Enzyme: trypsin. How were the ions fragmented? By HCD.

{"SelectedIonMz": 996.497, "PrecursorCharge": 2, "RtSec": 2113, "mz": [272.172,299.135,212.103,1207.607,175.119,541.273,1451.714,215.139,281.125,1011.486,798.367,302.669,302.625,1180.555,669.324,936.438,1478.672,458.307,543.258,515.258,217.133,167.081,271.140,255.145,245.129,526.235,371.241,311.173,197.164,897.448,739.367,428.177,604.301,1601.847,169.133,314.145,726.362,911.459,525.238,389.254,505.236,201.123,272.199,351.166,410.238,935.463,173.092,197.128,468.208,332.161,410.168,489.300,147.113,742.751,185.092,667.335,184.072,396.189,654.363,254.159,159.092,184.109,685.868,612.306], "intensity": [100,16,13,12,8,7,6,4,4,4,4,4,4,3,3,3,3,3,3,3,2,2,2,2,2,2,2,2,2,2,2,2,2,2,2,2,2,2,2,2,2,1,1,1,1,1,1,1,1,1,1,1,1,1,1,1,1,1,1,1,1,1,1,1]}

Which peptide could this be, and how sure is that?
1) EIPNSPFPVNVEGAPGDPR [99%]

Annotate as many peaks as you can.
167.08: internal-SP-H2O
169.13: internal-PV-CO
175.12: y1
184.11: internal-PN-CO
185.09: internal-SP
197.13: internal-PV
212.10: internal-PN
215.14: a2
217.13: internal-PF-CO
245.13: internal-PF
254.16: y2-H2O
255.15: y2-NH3
272.17: y2
281.13: internal-PNS-H2O
299.14: internal-PNS
311.17: internal-PVN
332.16: internal-SPF
396.19: internal-PNSP
410.24: internal-PVNV
541.27: y5
543.26: internal-PNSPF
604.30: y12++
612.31: y6
654.36: internal-PFPVNV
669.32: y7
726.36: y14++
798.37: y8
897.45: y9
1011.49: y10
1207.61: y12
1451.71: b14

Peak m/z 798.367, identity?
The signal at m/z 798.367 corresponds to y8, namely the last 8 residues (EGAPGDPR), charge 1+.